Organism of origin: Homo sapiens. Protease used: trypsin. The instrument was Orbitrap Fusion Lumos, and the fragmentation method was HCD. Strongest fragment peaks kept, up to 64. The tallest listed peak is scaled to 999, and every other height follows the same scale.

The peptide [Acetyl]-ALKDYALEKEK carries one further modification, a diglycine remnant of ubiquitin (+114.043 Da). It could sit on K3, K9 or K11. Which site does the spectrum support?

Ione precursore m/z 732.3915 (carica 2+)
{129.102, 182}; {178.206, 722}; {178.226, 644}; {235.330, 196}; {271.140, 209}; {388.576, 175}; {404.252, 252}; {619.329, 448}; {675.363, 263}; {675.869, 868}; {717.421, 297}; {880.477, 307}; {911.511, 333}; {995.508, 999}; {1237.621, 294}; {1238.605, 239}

The modification must be on K3, not on K9, to fit y6 at 717.421, y7 at 880.477 and y8 at 995.508. There is a fit between y6 at 717.421, y7 at 880.477 and y8 at 995.508 and K3, and none between y6 at 717.421, y7 at 880.477 and y8 at 995.508 and K11. The site is K3: [Acetyl]-ALK[GG]DYALEKEK.

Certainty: 99%
Fragment assignments: 129.102 (y1-H2O); 404.252 (y3); 619.329 (y9^2+); 675.869 (y10^2+); 717.421 (y6); 880.477 (y7); 995.508 (y8); 1237.621 (y9)